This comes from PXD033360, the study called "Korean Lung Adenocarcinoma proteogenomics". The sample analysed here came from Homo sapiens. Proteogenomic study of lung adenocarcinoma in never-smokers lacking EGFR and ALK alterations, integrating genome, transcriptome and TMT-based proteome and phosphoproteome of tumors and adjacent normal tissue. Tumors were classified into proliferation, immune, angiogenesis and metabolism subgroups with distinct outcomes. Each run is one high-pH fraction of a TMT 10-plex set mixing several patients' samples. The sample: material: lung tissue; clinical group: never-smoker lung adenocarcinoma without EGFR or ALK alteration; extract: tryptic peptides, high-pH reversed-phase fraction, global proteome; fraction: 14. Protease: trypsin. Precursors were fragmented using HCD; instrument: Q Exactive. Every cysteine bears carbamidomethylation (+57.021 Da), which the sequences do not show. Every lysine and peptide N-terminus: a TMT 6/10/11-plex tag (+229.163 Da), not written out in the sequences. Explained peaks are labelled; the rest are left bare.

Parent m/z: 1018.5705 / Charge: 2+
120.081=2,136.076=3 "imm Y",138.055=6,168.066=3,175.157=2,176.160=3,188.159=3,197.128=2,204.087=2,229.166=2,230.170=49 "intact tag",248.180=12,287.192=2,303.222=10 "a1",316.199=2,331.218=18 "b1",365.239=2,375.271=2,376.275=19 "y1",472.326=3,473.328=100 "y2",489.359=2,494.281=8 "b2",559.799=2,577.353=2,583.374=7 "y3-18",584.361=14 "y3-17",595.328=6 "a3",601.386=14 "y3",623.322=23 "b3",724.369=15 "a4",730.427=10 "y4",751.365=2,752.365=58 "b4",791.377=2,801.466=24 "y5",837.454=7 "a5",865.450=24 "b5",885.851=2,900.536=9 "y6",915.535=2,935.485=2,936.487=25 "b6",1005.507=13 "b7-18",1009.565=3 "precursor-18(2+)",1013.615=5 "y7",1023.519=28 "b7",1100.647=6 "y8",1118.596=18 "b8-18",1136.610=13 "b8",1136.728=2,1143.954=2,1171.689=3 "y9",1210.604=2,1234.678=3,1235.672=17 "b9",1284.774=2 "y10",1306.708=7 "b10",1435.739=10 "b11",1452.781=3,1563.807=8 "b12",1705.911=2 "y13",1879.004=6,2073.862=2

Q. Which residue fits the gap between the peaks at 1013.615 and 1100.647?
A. The distance between the peaks is 87.032, which fits the residue mass of serine (S), 87.032.

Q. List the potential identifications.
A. TYEEIASLVAEQPK - secure, 99%